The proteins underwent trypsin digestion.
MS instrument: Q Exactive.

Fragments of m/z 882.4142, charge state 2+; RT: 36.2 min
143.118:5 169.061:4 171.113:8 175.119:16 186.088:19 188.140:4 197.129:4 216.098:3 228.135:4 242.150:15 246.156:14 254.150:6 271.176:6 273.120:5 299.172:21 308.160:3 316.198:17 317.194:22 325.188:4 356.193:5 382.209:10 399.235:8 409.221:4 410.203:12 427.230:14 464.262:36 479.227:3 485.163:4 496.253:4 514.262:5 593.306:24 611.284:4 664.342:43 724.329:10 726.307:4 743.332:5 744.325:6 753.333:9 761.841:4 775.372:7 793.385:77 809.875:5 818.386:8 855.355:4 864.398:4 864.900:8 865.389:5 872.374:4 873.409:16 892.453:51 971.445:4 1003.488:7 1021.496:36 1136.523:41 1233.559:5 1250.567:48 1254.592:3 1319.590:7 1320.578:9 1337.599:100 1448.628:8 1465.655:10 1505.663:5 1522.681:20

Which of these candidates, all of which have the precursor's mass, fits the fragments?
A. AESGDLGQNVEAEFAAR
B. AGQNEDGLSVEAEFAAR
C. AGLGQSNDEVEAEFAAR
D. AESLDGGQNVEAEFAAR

Selected: C, AGLGQSNDEVEAEFAAR. Matched b and y fragment ions: 10 for A, 11 for B, 23 for C and 10 for D.

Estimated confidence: 99%
Matched peaks:
143.12	GL-CO internal
171.11	GL internal
175.12	y1
186.09	GQ internal
216.10	QS internal
228.14	GLG internal
242.15	b3
246.16	y2
271.18	a4
273.12	GQS internal
299.17	b4
317.19	y3
356.19	GLGQ internal
399.24	a5
409.22	b5-H2O
410.20	b5-NH3
427.23	b5
464.26	y4
496.25	b6-H2O
514.26	b6
593.31	y5
611.28	b7-NH3
664.34	y6
724.33	y13-H2O^2+
726.31	b8-NH3
743.33	b8
753.33	y14-NH3^2+
761.84	y14^2+
775.37	y7-H2O
793.39	y7
809.88	y15-NH3^2+
818.39	y15^2+
855.36	b9-NH3
872.37	b9
873.41	parent-H2O^2+
892.45	y8
971.45	b10
1003.49	y9-H2O
1021.50	y9
1136.52	y10
1250.57	y11
1319.59	y12-H2O
1320.58	y12-NH3
1337.60	y12
1448.63	y13-NH3
1465.66	y13
1505.66	y14-NH3
1522.68	y14